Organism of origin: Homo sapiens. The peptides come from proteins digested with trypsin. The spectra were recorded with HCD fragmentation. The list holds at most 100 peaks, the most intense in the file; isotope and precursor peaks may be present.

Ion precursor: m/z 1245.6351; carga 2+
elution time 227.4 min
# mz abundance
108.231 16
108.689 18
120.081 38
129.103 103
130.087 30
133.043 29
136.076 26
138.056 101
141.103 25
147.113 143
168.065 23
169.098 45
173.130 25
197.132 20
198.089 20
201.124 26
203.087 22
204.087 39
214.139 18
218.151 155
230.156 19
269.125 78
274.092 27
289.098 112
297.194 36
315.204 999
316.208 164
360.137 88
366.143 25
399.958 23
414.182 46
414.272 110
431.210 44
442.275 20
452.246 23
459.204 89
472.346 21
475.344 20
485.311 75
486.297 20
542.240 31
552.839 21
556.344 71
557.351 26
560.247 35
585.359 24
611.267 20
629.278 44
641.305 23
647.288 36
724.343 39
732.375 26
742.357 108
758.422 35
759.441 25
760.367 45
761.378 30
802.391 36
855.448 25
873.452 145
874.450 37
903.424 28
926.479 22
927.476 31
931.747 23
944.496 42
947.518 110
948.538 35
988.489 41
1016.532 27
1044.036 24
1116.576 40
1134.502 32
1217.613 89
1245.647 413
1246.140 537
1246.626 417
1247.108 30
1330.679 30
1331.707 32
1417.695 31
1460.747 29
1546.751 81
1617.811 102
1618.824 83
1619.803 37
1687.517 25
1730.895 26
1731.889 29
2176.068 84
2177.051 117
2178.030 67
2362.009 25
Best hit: AGC(cam)AVTSLLASELTKDDAMAAVPAK
Probability: 99%
PTMs: carbamidomethylation on C3 | Molecular formula: C105H180N28O37S2 | Precursor mass error: +2.0 ppm | Backbone bonds with an ion: 20 of 24 | Taxon: Homo sapiens
Interpreted peaks:
315.20  y(3)
316.21  y(3) isotope
218.15  y(2)
873.45  b(9)
147.11  y(1)
289.10  b(3)
414.27  y(4)
742.36  b(8)-H2O
129.10  y(1)-H2O
1617.81  b(16)
1217.61  y(12)
459.20  b(5)
360.14  b(4)
2176.07  b(22)
1618.82  b(16) isotope
1546.75  y(15)
485.31  y(5)
556.34  y(6)
169.10  internal PA
760.37  b(8)
629.28  b(7)-H2O
431.21  a(5)
944.50  b(10)
988.49  y(10)
1116.58  y(11)
874.45  b(9) isotope
647.29  b(7)
297.19  y(3)-H2O
560.25  b(6)
758.42  y(8)
542.24  b(6)-H2O
130.09  y(1)-NH3
1330.68  y(13)
133.04  imm C(cam)
1731.89  y(17) isotope
1016.53  y(20)++
732.38  a(8)
201.12  y(2)-NH3
1730.90  y(17)
557.35  y(6) isotope
141.10  internal PA-CO
855.45  b(9)-H2O
926.48  b(10)-H2O
203.09  internal AM